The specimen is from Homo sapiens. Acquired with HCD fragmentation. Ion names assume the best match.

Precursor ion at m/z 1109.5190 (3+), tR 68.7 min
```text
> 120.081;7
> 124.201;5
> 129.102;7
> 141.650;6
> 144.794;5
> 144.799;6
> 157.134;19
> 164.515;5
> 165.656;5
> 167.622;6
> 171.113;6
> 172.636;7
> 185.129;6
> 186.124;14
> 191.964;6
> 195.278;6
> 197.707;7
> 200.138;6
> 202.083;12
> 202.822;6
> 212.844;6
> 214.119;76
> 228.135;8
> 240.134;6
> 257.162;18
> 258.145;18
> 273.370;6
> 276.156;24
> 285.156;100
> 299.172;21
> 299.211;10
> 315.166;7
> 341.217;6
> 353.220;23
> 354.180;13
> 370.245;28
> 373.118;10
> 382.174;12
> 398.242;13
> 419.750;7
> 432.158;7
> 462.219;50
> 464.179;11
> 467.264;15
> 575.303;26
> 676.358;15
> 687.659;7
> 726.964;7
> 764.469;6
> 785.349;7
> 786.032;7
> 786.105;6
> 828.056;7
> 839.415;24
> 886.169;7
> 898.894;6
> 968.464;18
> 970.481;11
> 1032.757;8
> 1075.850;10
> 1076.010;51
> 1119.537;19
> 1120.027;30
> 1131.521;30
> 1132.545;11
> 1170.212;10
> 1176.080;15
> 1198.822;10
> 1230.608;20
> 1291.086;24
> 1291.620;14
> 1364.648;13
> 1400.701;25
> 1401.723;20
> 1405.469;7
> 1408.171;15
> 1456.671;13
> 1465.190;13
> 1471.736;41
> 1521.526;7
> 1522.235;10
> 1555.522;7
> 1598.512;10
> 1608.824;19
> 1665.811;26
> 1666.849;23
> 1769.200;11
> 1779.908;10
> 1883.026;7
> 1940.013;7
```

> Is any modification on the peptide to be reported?
Yes, the peptide carries carbamidomethylation on C15.

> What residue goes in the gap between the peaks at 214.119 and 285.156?
The interval measures 71.037 and matches alanine (A), residue mass 71.037.

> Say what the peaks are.
* 276.156 = y2 +EK
* 462.219 = y4 +GE
* 575.303 = y5 +L
* 676.358 = y6 +T
* 839.415 = y7 +Y
* 968.464 = y8 +E
* 1131.521 = y9 +Y
* 1230.608 = y10 +V
* 1400.701 = y12 +GL
* 1471.736 = y13 +A
* 1665.811 = y15 +GH
* 1076.010 = y19++
* 1119.537 = y20++ +S
* 1176.080 = y21++ +L
* 1291.086 = y23++ +DD
* 1364.648 = y24++ +F
* 1465.190 = y26++ +NS
* 214.119 = b3 +GGV
* 285.156 = b4 +A
* 398.242 = b5 +L
* 129.102 = y1-H2O
* 258.145 = y2-H2O
* 1456.671 = y26-NH3++
* 186.124 = a3
* 257.162 = a4
* 370.245 = a5
* 157.134 = int(AL-CO)
* 171.113 = int(VA)
* 185.129 = int(AL)
* 202.083 = int(NS)
* 228.135 = int(LN)
* 299.172 = int(ALN)
* 315.166 = int(LNS)
* 341.217 = int(GVAL)
* 373.118 = int(PDC[+57.0215])
* 464.179 = int(NSFD)
* 120.081 = F immonium

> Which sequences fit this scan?
1. GGVALNSFDDLSPDC[+57.0215]LGHAGLVYEYTLGEEK	99%

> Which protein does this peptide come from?
T-complex protein 1 subunit zeta (CCT6A, P40227), residues 329 to 359.